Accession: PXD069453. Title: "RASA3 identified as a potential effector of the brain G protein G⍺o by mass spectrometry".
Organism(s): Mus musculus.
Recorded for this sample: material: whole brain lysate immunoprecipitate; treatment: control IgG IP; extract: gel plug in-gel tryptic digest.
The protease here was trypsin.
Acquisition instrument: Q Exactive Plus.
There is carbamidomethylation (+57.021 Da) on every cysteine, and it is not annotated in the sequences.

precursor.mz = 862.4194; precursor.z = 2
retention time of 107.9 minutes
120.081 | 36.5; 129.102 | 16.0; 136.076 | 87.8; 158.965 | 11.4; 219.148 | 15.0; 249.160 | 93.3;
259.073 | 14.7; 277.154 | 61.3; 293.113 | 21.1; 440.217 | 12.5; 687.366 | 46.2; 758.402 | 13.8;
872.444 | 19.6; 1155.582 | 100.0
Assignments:
y6	687.366
y7 +A	758.402
y8 +N	872.444
y10 +PW	1155.582
b2 +YI	277.154
b3 +Y	440.217
y1-H2O	129.102
a2	249.160
int. YE	293.113
imm(Y)	136.076
Top hit: YIYEPWNAPESVQK (probable, 90%)
Modifications: none; Elemental formula: C81H114N18O24; Species: Mus musculus